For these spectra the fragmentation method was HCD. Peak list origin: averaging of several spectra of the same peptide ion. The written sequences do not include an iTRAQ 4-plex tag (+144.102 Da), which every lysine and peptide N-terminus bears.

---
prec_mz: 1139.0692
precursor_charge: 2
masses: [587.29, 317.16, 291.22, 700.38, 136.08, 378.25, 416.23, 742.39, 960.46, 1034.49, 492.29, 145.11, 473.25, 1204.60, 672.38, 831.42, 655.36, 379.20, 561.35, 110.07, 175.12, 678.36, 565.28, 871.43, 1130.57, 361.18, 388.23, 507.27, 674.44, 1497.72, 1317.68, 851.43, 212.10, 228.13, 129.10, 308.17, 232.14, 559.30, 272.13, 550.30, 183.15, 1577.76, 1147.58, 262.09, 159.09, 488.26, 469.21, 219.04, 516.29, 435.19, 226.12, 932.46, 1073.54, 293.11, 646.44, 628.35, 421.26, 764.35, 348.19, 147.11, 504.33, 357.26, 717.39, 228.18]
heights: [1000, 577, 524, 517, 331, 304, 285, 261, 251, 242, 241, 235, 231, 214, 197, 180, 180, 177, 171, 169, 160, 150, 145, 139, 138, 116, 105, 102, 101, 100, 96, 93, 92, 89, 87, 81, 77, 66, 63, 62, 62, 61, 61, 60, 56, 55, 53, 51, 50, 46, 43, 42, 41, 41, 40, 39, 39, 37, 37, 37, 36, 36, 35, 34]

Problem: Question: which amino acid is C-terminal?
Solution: It is lysine (K).

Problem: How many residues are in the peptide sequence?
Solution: The peptide has 18 residues.

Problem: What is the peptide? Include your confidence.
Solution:
1) GDVGNIMELGIYESYNSK, probability 0.99

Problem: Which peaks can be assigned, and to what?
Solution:
* 587.29 = b5
* 317.16 = b2
* 291.22 = y1
* 700.38 = b6
* 136.08 = immonium Y
* 378.25 = y2
* 416.23 = b3
* 742.39 = y5
* 960.46 = b8
* 1034.49 = y7
* 492.29 = y3
* 145.11 = intact tag
* 473.25 = b4
* 1204.60 = y9
* 672.38 = a6
* 831.42 = b7
* 655.36 = y4
* 871.43 = y6
* 1130.57 = b10
* 388.23 = a3
* 1317.68 = y10
* 228.13 = internal NI
* 559.30 = a5
* 272.13 = internal DVG
* 1577.76 = y12
* 1147.58 = y8
* 932.46 = a8
* 1073.54 = b9
* 293.11 = internal YE